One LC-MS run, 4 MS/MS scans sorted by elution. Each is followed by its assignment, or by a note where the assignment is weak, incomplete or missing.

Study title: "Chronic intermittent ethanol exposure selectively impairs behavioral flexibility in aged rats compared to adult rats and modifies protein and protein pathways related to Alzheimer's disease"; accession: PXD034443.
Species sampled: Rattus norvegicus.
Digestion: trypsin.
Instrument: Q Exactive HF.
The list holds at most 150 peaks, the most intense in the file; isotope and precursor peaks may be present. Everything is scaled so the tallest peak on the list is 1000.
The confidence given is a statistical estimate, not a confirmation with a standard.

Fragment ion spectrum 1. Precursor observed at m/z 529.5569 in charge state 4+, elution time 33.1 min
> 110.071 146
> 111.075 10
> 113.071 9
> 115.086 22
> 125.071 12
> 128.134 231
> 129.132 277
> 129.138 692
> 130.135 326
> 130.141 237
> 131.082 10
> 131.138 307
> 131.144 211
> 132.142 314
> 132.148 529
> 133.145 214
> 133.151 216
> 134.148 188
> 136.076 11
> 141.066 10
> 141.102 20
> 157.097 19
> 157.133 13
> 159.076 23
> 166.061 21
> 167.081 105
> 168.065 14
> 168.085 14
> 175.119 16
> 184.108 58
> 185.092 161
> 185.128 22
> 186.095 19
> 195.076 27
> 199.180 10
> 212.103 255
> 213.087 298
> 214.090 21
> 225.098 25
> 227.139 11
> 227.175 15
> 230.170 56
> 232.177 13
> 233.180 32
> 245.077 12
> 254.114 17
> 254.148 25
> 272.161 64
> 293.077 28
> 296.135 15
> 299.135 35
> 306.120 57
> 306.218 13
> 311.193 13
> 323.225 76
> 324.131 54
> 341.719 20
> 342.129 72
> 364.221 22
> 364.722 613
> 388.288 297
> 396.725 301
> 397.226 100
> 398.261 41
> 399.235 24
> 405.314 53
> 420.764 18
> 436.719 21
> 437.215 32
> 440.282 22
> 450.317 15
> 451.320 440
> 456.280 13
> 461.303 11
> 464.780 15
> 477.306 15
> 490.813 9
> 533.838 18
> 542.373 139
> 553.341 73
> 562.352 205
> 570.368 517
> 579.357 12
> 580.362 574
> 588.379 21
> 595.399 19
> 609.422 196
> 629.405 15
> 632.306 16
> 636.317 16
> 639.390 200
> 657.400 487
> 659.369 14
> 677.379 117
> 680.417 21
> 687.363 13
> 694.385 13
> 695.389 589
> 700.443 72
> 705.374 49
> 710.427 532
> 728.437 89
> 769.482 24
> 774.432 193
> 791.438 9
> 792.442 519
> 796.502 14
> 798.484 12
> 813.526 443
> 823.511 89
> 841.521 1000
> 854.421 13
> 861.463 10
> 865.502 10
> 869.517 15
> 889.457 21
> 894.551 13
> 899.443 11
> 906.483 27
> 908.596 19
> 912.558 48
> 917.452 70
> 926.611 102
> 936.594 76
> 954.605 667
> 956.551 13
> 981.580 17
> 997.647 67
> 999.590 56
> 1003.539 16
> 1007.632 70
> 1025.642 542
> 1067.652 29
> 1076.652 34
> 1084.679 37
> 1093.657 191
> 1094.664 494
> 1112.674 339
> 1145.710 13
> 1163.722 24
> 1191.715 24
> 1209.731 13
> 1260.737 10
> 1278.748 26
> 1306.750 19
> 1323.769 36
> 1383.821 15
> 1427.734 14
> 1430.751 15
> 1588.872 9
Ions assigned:
* 451.320 = y1 +K(+304.21)
* 580.362 = y2 +E
* 695.389 = y3 +D
* 792.442 = y4 +P
* 396.725 = y4^2+
* 906.483 = y5 +N
* 1003.539 = y6 +P
* 694.385 = y10^2+
* 570.368 = b2 +K(+304.21)H
* 657.400 = b3 +S
* 728.437 = b4 +A
* 364.722 = b4^2+
* 841.521 = b5 +I
* 954.605 = b6 +L
* 1025.642 = b7 +A
* 1112.674 = b8 +S
* 1209.731 = b9 +P
* 1323.769 = b10 +N
* 562.352 = y2-H2O
* 677.379 = y3-H2O
* 774.432 = y4-H2O
* 889.457 = y5-NH3
* 553.341 = b2-NH3
* 639.390 = b3-H2O
* 710.427 = b4-H2O
* 823.511 = b5-H2O
* 936.594 = b6-H2O
* 1007.632 = b7-H2O
* 1094.664 = b8-H2O
* 1191.715 = b9-H2O
* 1306.750 = b10-NH3
* 405.314 = a1
* 542.373 = a2
* 629.405 = a3
* 700.443 = a4
* 813.526 = a5
* 926.611 = a6
* 997.647 = a7
* 1084.679 = a8
* 131.082 = int. SA-CO
* 141.066 = int. SA-H2O
* 157.097 = int. SP-CO
* 157.133 = int. AI-CO
* 159.076 = int. SA
* 167.081 = int. SP-H2O
* 184.108 = int. PN-CO
* 185.092 = int. SP
* 185.128 = int. AI
* 199.180 = int. IL-CO
* 212.103 = int. PN
* 213.087 = int. PD
* 225.098 = int. HS
* 227.175 = int. IL
* 245.077 = int. DE
* 254.148 = int. SAI-H2O
* 272.161 = int. SAI
* 296.135 = int. HSA
* 299.135 = int. SPN
* 342.129 = int. PDE
* 110.071 = immonium H
* 128.134 = reporter ion
* 129.132 = reporter ion
* 129.138 = reporter ion
* 130.135 = reporter ion
* 130.141 = reporter ion
* 131.138 = reporter ion
* 131.144 = reporter ion
* 132.142 = reporter ion
* 132.148 = reporter ion
* 133.145 = reporter ion
* 133.151 = reporter ion
* 134.148 = reporter ion
* 111.075 = immonium H iso1
* 168.085 = int. SP-H2O iso1
* 186.095 = int. SP iso1
* 214.090 = int. PD iso1
* 397.226 = y4^2+ iso1
Sequence: K(+304.21)HSAILASPNPDEK(+304.21), probability 99%
Modified residues: a TMTpro tag on K1 and a TMTpro tag on K14 | Elemental formula: C81[13C]14H157N21[15N]4O28 | Calculated mass: 2114.1981 Da | Precursor neutral mass: 2114.198 Da | Order not shown by the fragments: K1-H2

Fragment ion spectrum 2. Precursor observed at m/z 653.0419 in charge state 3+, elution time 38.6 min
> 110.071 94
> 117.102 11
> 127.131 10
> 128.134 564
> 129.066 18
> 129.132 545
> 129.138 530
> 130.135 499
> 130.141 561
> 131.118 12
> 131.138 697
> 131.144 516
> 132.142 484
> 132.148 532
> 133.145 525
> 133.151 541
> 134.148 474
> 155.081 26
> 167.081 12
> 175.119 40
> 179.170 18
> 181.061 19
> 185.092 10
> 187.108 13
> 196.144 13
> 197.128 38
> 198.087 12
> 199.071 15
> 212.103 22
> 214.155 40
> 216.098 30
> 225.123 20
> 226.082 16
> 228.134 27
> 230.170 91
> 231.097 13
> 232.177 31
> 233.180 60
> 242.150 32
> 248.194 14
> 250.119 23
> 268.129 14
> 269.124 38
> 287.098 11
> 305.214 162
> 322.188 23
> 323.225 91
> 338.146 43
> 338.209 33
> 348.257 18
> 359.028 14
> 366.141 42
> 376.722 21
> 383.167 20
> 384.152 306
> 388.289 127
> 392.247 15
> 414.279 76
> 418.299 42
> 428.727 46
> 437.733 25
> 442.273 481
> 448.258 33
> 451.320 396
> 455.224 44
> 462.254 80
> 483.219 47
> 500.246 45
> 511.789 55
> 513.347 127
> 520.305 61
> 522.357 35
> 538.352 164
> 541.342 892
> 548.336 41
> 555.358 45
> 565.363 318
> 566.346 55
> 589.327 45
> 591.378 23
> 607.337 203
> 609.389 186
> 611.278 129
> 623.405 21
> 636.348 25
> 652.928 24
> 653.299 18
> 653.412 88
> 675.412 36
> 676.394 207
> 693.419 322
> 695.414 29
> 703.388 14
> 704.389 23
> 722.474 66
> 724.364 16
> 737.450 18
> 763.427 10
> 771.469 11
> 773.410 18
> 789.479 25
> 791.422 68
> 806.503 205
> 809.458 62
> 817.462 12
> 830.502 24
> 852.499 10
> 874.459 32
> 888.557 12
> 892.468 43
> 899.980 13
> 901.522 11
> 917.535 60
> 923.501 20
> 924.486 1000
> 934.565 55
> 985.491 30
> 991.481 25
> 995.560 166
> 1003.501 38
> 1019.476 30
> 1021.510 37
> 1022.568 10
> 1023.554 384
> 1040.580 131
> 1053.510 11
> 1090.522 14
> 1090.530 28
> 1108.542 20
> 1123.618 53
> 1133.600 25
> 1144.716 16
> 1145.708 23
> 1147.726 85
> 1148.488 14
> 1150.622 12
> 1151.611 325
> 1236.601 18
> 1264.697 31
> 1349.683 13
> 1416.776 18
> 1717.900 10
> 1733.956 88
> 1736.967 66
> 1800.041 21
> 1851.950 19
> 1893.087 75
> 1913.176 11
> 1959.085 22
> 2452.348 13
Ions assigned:
* 451.320 = y1 +K(+304.21)
* 565.363 = y2 +N
* 693.419 = y3 +Q
* 806.503 = y4 +I
* 934.565 = y5 +Q
* 1416.776 = y11
* 442.273 = b1 +(+304.21)-H
* 541.342 = b2 +V
* 695.414 = b4 +PG
* 376.722 = b5^2+ +G
* 809.458 = b6 +G
* 924.486 = b7 +N(+0.98)
* 1023.554 = b8 +V
* 1151.611 = b9 +Q
* 1264.697 = b10 +I
* 548.336 = y2-NH3
* 675.412 = y3-H2O
* 676.394 = y3-NH3
* 789.479 = y4-NH3
* 917.535 = y5-NH3
* 1133.600 = b9-H2O
* 414.279 = a1
* 513.347 = a2
* 995.560 = a8
* 1123.618 = a9
* 155.081 = int. PG
* 197.128 = int. VP
* 212.103 = int. PGG
* 214.155 = int. QI-CO
* 228.134 = int. VQ
* 242.150 = int. QI
* 269.124 = int. PGGG
* 287.098 = int. GGGN(+0.98)
* 384.152 = int. PGGGN(+0.98)
* 483.219 = int. PGGGN(+0.98)V
* 110.071 = immonium H
* 305.214 = tag ion
* 127.131 = reporter ion
* 128.134 = reporter ion
* 129.132 = reporter ion
* 129.138 = reporter ion
* 130.135 = reporter ion
* 130.141 = reporter ion
* 131.138 = reporter ion
* 131.144 = reporter ion
* 132.142 = reporter ion
* 132.148 = reporter ion
* 133.145 = reporter ion
* 133.151 = reporter ion
* 134.148 = reporter ion
Sequence: (+304.21)-HVPGGGN(+0.98)VQIQNK(+304.21), probability 98%
Modified residues: a TMTpro tag on the N-terminus, deamidation on N7 and a TMTpro tag on K13 | Elemental formula: C73[13C]14H143N21[15N]4O25 | Calculated mass: 1956.1038 Da | Precursor neutral mass: 1956.104 Da | Order not shown by the fragments: P3-G4

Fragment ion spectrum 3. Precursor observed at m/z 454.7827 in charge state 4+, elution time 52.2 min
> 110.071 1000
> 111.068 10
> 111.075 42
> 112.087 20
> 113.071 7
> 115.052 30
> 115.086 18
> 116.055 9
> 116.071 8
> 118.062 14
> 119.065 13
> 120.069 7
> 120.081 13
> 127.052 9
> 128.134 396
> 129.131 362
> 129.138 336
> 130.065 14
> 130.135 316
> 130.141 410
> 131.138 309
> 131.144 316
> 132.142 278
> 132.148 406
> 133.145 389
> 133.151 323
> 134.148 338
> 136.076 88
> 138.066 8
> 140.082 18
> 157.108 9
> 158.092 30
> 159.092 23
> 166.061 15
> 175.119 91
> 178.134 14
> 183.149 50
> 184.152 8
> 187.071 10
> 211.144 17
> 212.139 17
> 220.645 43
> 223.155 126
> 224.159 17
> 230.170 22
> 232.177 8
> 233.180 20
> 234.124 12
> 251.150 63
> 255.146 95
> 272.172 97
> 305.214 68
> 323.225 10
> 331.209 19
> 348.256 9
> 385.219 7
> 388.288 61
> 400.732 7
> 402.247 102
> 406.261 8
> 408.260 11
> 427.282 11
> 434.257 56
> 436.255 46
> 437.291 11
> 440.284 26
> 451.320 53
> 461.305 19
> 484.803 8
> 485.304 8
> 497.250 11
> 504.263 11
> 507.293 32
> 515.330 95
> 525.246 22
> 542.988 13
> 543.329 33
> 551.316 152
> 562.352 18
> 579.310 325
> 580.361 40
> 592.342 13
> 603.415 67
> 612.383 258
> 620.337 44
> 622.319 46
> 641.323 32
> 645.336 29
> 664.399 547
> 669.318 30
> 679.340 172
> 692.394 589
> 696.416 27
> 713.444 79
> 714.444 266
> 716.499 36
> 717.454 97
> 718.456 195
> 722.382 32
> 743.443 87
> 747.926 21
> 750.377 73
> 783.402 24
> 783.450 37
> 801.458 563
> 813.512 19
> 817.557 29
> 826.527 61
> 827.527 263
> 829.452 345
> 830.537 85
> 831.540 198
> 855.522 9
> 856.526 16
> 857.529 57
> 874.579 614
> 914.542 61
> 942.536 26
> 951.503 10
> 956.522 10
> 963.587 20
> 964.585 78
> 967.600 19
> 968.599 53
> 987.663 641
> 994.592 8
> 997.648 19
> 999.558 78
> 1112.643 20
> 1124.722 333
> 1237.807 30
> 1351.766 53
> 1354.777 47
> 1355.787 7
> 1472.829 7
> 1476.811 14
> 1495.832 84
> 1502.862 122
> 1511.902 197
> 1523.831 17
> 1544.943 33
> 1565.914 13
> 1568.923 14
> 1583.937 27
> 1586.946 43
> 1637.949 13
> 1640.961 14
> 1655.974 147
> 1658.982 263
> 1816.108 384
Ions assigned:
* 175.119 = y1 +R
* 272.172 = y2 +P
* 817.557 = y4 +LK(+304.21)
* 874.579 = y5 +G
* 987.663 = y6 +I
* 1124.722 = y7 +H
* 1237.807 = y8 +L
* 579.310 = b2 +(+304.21)-Q(-17.03)Y
* 692.394 = b3 +L
* 829.452 = b4 +H
* 942.536 = b5 +I
* 999.558 = b6 +G
* 1112.643 = b7 +L
* 1544.943 = b8 +K(+304.21)
* 157.108 = y1-H2O
* 158.092 = y1-NH3
* 255.146 = y2-NH3
* 551.316 = a2
* 664.399 = a3
* 801.458 = a4
* 914.542 = a5
* 1816.108 = precursor
* 223.155 = int. LH-CO
* 251.150 = int. LH
* 603.415 = int. GLK(+304.21)
* 716.499 = int. IGLK(+304.21)
* 110.071 = immonium H
* 112.087 = immonium R-NH3
* 136.076 = immonium Y
* 305.214 = tag ion
* 128.134 = reporter ion
* 129.131 = reporter ion
* 129.138 = reporter ion
* 130.135 = reporter ion
* 130.141 = reporter ion
* 131.138 = reporter ion
* 131.144 = reporter ion
* 132.142 = reporter ion
* 132.148 = reporter ion
* 133.145 = reporter ion
* 133.151 = reporter ion
* 134.148 = reporter ion
* 111.075 = immonium H iso1
* 224.159 = int. LH-CO iso1
Sequence: (+304.21)-Q(-17.03)YLHIGLK(+304.21)PR, probability 75%
Precursor neutral mass: 1815.102 Da

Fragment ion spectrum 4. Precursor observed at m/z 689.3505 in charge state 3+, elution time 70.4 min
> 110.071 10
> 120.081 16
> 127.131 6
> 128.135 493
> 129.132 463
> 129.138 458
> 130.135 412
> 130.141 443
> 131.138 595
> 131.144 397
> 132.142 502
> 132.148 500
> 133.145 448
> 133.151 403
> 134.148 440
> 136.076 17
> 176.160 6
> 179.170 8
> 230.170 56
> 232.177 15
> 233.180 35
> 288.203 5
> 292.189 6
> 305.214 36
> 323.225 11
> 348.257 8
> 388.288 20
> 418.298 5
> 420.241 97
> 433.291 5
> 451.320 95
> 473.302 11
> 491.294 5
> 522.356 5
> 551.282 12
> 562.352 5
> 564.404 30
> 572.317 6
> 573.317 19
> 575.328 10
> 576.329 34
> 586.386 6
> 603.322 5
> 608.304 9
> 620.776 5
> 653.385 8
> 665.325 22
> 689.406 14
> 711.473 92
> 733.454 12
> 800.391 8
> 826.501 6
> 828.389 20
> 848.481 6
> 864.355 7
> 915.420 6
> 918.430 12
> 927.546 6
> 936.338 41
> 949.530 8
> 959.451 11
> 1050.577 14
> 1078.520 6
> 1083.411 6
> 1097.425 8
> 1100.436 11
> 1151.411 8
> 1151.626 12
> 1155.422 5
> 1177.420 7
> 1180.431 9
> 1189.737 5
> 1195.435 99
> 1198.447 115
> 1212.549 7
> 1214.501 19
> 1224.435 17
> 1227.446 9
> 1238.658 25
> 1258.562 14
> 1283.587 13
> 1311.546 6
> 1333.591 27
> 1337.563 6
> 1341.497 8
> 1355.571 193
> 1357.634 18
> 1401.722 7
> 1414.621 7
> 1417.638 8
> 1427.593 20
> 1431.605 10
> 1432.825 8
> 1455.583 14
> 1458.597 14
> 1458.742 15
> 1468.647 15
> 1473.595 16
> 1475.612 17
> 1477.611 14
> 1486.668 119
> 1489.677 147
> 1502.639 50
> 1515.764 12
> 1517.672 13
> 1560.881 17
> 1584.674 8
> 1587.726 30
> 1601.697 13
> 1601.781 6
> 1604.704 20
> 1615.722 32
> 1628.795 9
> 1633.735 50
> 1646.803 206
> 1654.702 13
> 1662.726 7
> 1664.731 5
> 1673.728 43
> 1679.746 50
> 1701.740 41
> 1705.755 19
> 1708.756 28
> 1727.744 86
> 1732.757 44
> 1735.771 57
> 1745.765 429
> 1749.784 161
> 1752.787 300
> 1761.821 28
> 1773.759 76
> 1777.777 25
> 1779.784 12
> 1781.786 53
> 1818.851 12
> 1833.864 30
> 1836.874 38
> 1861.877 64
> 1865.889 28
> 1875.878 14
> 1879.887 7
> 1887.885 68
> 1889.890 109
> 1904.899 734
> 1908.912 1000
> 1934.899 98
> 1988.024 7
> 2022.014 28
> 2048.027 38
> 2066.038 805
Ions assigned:
* 451.320 = y1 +K(+304.21)
* 564.404 = y2 +I
* 711.473 = y3 +F
* 848.481 = y4 +D(+21.98)
* 949.530 = y5 +T
* 1050.577 = y6 +T
* 1151.626 = y7 +T
* 1238.658 = y8 +S
* 1401.722 = y9 +Y
* 1458.742 = y10 +G
* 1515.764 = y11 +G
* 1646.803 = y12 +M
* 420.241 = b1 +(+304.21)-D
* 551.282 = b2 +M
* 608.304 = b3 +G
* 665.325 = b4 +G
* 828.389 = b5 +Y
* 915.420 = b6 +S
* 1355.571 = b10
* 1502.639 = b11 +F
* 1615.722 = b12 +I
* 1628.795 = y12-H2O
* 1337.563 = b10-H2O
* 800.391 = a5
* 1587.726 = a12
* 2066.038 = precursor
* 120.081 = immonium F
* 136.076 = immonium Y
* 305.214 = tag ion
* 127.131 = reporter ion
* 128.135 = reporter ion
* 129.132 = reporter ion
* 129.138 = reporter ion
* 130.135 = reporter ion
* 130.141 = reporter ion
* 131.138 = reporter ion
* 131.144 = reporter ion
* 132.142 = reporter ion
* 132.148 = reporter ion
* 133.145 = reporter ion
* 133.151 = reporter ion
* 134.148 = reporter ion
Sequence: (+304.21)-DMGGYSTTTDFIK(+304.21) + a sodium ion in place of a proton (+21.982 Da) (site open), probability 40%
Precursor neutral mass: 2065.030 Da